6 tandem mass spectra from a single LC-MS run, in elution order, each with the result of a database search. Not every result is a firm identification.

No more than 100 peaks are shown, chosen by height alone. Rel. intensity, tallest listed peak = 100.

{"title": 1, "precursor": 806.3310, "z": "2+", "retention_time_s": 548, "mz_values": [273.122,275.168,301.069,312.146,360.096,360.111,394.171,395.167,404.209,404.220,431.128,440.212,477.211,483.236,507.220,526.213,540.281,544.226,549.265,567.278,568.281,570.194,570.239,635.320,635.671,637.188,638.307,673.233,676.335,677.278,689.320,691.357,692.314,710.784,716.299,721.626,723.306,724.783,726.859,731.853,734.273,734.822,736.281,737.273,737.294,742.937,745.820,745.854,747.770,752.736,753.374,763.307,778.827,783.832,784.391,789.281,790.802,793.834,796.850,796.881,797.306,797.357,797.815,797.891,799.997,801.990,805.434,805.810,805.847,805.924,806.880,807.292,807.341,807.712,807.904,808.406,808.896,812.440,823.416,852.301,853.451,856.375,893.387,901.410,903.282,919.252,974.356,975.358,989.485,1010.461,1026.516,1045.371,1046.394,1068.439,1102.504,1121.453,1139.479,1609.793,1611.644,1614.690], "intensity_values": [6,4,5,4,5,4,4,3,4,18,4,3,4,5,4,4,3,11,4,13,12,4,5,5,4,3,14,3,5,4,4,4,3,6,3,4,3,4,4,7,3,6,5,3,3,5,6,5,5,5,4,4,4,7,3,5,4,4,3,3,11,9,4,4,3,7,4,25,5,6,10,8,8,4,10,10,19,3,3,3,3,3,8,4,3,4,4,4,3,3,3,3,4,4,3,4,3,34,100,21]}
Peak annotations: y2 275.17, b3 360.10, y3 404.21, b5-H2O 526.21, b5 544.23, y4-H2O 549.27, y4 567.28, y10^2+ 570.24, y5 638.31, y6-NH3 692.31, b9 974.36, b9 M+1 975.36, b10 1045.37, y9 1068.44, y10-H2O 1121.45, y10 1139.48, prec 1611.64
Sequence: DDEIAAHC[+47.9847]AAYEQK
Probability: 35%
Observed mass: 1610.647 Da

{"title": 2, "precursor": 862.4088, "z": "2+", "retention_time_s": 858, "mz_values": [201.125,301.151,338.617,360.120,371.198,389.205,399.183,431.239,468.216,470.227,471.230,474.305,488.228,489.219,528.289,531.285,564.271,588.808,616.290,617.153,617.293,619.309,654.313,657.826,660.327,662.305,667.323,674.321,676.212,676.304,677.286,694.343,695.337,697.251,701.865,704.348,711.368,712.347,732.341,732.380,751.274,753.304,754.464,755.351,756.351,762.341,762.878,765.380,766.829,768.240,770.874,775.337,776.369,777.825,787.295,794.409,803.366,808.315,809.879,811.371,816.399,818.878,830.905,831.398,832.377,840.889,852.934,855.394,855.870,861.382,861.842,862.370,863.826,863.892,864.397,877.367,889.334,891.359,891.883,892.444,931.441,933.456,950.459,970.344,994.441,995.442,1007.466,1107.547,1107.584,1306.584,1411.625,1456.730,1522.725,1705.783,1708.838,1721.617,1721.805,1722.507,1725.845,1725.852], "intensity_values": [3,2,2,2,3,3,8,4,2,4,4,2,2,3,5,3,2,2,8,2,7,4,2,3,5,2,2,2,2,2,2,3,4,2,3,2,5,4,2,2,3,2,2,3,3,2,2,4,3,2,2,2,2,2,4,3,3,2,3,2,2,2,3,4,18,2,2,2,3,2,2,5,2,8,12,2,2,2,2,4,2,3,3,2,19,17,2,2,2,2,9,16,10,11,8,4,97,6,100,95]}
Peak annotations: b2 201.13, b4-H2O 399.18, b5-H2O 470.23, b5 488.23, y9-H2O^2+ 489.22, y5 531.29, b6 616.29, y12^2+ 654.31, y6 660.33, b7-H2O 711.37, b7-NH3 712.35, y14^2+ 762.34, y15-H2O^2+ 809.88, y15^2+ 818.88, y8 832.38, b8 892.44, b9-H2O 931.44
Sequence: SIDTAQIYGN[+0.9840]EEAVGR
Probability: 60%
Not ruled out: SIDTAQIYGNEEAVGR via the M+1 peak [25%]
Taxon: Akkermansia muciniphila
Observed mass: 1722.803 Da

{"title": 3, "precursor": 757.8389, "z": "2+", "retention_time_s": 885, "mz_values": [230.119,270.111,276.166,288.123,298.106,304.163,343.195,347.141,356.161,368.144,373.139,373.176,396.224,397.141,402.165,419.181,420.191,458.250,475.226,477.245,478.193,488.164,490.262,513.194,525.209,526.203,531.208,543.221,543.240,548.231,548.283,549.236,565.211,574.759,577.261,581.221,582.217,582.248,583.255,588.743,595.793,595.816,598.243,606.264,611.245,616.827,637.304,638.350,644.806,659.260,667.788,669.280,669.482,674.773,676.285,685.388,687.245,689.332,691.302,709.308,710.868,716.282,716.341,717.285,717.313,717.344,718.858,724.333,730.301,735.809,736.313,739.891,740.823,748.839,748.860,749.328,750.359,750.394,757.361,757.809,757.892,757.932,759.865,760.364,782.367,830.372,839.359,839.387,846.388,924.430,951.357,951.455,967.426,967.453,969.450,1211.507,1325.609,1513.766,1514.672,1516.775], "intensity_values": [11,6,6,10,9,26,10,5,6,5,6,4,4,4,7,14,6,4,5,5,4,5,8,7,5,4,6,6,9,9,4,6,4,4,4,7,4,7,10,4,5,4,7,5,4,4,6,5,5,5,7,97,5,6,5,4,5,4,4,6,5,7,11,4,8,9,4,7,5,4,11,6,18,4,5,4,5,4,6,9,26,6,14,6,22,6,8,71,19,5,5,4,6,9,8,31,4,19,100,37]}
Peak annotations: a2 276.17, b2 304.16, y3-NH3 402.17, y3 419.18, y7^2+ 420.19, y8-H2O^2+ 475.23, b4 548.23, b4 M+1 549.24, y4-NH3 565.21, y4 582.25, y10^2+ 606.26, b5-NH3 659.26, y5 669.28, b5 676.29, b6-NH3 716.28, b6-NH3 M+1 717.29, prec-H2O^2+ 748.84, prec-NH3^2+ 749.33, y6 782.37, y7 839.39, b7 846.39, y8 967.45, y10 1211.51, prec 1514.67
Sequence: W[+3.9949]LDEQGISYEDR
Probability: 90%
Taxon: Akkermansia muciniphila
Observed mass: 1513.663 Da
Order not shown by the fragments: W1-L2, D3-E4, E10-R12

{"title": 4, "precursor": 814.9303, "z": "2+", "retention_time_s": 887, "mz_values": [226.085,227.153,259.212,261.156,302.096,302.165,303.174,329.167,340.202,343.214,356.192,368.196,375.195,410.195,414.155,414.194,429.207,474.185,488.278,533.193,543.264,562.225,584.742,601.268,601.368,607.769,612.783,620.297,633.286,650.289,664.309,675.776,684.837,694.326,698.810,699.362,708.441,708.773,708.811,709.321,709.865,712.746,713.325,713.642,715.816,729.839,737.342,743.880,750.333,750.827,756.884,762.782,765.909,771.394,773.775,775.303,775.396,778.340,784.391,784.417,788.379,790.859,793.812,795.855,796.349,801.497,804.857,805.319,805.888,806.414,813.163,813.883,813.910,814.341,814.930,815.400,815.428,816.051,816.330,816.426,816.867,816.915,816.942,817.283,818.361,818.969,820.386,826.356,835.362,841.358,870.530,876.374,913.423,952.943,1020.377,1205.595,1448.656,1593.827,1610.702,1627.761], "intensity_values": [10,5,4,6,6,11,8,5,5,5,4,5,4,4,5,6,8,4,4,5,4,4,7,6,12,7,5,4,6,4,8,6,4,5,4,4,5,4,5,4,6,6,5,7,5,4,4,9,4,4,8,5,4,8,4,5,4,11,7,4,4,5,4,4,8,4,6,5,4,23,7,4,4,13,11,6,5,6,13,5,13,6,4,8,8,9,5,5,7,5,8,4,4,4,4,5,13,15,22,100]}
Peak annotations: y2 261.16, y3 375.20, b4 429.21, y4 488.28, b6 601.27, y5 601.37, y14-H2O^2+ 699.36, y15-NH3^2+ 756.88, prec-NH3^2+ 806.41, prec^2+ 814.93, prec^2+ M+1 815.43, y8 870.53
Sequence: VNNTGDGTAVVILNNK
Probability: 70%
Observed mass: 1627.846 Da

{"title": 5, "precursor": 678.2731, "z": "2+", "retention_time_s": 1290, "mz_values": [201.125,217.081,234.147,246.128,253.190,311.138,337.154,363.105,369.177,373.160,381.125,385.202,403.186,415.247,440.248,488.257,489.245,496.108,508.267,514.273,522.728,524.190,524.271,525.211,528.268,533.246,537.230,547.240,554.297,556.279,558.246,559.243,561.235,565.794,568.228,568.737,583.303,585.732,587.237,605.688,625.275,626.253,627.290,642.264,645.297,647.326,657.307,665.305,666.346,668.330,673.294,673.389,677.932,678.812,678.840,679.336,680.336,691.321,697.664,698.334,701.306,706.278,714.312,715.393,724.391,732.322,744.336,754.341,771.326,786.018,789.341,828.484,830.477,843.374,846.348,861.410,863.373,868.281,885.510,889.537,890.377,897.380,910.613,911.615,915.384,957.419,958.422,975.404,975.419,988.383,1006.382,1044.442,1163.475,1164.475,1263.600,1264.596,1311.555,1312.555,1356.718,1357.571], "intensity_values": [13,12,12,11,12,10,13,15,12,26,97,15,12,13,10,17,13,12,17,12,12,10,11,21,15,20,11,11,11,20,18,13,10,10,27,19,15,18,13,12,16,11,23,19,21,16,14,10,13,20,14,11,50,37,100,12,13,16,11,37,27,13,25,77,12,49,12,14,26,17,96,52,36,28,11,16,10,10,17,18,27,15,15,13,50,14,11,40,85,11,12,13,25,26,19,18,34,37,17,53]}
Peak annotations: a2 246.13, y3 381.13, b4 488.26, b6-H2O 714.31, b6 732.32, b7-H2O 771.33, b7 789.34, b8-H2O 957.42, b8-H2O M+1 958.42, b8 975.42
Sequence: C[+57.0215]ILTDEGWC[+57.0215]AM
Probability: 60%
Observed mass: 1354.532 Da

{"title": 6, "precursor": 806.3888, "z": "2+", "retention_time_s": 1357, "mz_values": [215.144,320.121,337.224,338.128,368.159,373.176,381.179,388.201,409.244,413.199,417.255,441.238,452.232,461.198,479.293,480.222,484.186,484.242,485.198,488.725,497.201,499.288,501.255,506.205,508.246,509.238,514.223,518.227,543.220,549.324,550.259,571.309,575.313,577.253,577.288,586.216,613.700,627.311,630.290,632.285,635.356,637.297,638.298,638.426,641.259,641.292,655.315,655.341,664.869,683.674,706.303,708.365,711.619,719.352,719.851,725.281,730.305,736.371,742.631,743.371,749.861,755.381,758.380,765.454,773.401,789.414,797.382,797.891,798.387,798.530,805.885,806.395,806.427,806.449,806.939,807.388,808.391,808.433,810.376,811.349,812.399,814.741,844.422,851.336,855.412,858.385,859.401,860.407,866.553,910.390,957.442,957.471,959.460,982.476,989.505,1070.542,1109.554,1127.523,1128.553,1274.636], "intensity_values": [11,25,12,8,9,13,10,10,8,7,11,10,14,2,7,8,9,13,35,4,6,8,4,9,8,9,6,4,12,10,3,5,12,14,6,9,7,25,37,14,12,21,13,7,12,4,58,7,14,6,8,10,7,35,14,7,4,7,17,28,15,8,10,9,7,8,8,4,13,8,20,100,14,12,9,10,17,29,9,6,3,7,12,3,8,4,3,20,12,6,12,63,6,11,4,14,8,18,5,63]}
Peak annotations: b3-H2O 320.12, b3 338.13, internal YFG 368.16, y4 479.29, internal C[+47.9847]GFK 484.19, b4 485.20, a6 627.31, y5 630.29, b6-H2O 637.30, b6-H2O M+1 638.30, b6 655.32, y12^2+ 719.35, y12^2+ M+1 719.85, b7-H2O 736.37, y6 743.37, prec-H2O^2+ 797.38, y7 858.39, y8 957.47, b9 982.48, y9 1070.54, y10-H2O 1109.55, y11 1274.64
Sequence: SSYFGIVDLC[+47.9847]GFKK
Probability: 85%
Taxon: Akkermansia muciniphila
Observed mass: 1610.763 Da
Order not shown by the fragments: G11-K14

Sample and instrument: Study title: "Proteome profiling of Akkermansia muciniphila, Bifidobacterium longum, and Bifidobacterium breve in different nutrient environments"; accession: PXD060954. The biological material was derived from Akkermansia muciniphila ATCC BAA-835. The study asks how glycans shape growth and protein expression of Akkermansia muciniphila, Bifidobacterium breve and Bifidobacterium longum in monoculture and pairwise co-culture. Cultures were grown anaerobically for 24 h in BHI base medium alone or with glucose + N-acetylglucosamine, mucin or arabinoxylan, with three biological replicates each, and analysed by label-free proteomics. The sample: strain: ATCC BAA-835; treatment: monoculture; medium: BHI base medium; material: cell pellet; time: 24 h. The digestion used trypsin. Acquisition was done on timsTOF Pro.